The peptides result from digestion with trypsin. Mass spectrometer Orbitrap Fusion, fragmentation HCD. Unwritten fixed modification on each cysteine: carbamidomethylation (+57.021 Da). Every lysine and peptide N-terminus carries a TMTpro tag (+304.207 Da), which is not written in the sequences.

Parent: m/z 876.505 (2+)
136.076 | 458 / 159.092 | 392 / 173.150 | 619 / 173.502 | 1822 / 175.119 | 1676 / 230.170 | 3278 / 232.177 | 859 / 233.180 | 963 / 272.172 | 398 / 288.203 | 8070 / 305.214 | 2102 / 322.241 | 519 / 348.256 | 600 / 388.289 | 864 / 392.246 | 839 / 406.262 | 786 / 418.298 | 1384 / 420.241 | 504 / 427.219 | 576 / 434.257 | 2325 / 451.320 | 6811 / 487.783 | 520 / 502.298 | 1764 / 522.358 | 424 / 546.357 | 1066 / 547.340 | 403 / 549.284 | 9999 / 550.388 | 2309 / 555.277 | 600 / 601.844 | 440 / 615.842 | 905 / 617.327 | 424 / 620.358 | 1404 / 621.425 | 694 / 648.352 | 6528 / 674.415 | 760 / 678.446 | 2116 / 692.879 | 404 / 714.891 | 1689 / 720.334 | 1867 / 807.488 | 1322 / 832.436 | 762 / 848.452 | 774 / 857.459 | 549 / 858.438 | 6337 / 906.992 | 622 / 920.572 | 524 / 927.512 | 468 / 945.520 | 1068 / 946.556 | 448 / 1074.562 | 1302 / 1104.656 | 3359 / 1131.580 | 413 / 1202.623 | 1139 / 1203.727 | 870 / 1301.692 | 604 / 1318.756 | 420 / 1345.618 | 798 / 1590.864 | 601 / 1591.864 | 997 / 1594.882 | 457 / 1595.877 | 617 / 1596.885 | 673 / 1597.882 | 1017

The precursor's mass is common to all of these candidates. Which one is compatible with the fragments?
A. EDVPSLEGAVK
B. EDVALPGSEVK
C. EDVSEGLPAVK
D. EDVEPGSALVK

A, i.e. EDVPSLEGAVK.

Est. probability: 0.99
Explained peaks: 451.320 is y1, 550.388 is y2, 621.425 is y3, 678.446 is y4, 807.488 is y5, 920.572 is y6, 1104.656 is y8, 1203.727 is y9, 1318.756 is y10, 434.257 is b1, 549.284 is b2, 648.352 is b3, 832.436 is b5, 945.520 is b6, 1074.562 is b7, 1131.580 is b8, 1202.623 is b9, 1301.692 is b10, 927.512 is b6-18, 406.262 is a1, 620.358 is a3, 427.219 is int. PSLE, 555.277 is int. PSLEGA, 305.214 is cleaved tag